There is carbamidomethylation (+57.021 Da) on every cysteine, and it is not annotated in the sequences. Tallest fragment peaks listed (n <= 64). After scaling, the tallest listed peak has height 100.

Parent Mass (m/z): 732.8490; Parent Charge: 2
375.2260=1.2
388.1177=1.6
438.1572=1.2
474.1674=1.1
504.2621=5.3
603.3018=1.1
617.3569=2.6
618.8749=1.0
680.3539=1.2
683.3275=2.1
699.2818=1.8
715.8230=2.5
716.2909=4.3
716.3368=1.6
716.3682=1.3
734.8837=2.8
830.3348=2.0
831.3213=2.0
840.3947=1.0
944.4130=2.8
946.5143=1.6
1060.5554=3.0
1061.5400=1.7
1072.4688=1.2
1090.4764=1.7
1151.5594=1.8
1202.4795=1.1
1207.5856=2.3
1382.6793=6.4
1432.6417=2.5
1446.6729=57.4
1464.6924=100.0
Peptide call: QEM[Oxidation]NK[hydroxyisobutyryl]DLEEVK
Assignment confidence: 0.40
Measured neutral mass: 1463.683 Da
Assignments: 375.23 y3; 388.12 b3-NH3; 504.26 y4; 617.36 y5; 716.29 b5-NH3; 830.33 b6-H2O; 831.32 b6-NH3; 944.41 b7-NH3; 946.51 y7; 1060.56 y8; 1072.47 b8-H2O; 1090.48 b8; 1202.48 b9-NH3; 1207.59 y9; 1464.69 parent

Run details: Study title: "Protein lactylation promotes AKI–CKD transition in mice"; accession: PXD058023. Species of origin: Mus musculus. Experimental condition: material: kidney. Cleavage enzyme: trypsin. MS instrument: timsTOF Pro. Processing: isotope clusters collapsed and converted to charge 1; other peaks left as measured.